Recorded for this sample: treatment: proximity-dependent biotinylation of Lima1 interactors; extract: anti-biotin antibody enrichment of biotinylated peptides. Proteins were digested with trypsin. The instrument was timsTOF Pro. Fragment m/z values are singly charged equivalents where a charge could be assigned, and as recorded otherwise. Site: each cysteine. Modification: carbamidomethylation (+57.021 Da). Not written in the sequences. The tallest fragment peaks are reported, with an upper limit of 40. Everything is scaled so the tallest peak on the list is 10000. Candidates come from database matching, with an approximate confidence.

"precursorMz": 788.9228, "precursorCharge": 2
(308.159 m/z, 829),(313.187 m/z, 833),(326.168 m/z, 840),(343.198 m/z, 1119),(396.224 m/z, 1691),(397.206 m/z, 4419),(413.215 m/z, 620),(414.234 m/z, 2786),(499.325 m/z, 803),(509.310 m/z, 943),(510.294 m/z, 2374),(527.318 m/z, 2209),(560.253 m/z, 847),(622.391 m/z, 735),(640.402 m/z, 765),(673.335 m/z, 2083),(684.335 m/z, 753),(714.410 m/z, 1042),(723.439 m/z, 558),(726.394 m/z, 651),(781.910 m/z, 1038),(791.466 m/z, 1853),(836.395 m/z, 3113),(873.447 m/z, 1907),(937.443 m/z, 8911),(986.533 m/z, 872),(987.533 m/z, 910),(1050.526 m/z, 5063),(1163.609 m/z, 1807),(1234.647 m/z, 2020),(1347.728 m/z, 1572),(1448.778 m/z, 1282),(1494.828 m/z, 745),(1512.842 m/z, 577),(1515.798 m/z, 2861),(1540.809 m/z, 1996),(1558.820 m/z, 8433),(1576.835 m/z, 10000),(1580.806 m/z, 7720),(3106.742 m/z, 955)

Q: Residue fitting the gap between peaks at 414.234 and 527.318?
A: Gap of 113.084 observed, consistent with residue mass 113.084 for leucine or isoleucine (L/I).

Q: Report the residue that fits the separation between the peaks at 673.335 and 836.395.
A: The separation is 163.060, consistent with tyrosine (Y) at residue mass 163.063.

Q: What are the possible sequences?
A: QTIALITYLM(+15.99)EHK
Confidence: 99%
Next best: none found

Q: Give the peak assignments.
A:
mz,ion
326.168,b3-NH3
343.198,b3
396.224,b4-H2O
397.206,b4-NH3
413.215,y3
414.234,b4
499.325,a5
509.310,b5-H2O
510.294,b5-NH3
527.318,b5
560.253,y4
622.391,b6-H2O
640.402,b6
673.335,y5
723.439,b7-H2O
836.395,y6
873.447,y7-CH4SO
937.443,y7
986.533,y8-CH4SO
987.533,y8-CH4SO M+1
1050.526,y8
1163.609,y9
1234.647,y10
1347.728,y11
1448.778,y12
1576.835,precursor

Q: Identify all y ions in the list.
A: y3, y4, y5, y6, y7, y8, y9, y10, y11 and y12.

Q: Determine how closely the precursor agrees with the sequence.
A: The m/z should be 788.9238 in theory, so the error is -1.3 ppm.

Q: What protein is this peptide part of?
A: SWI/SNF-related matrix-associated actin-dependent regulator of chromatin subfamily A member 2 (Smarca2, Q6DIC0), residues 763 to 775; number of other genes with the same peptide: 1.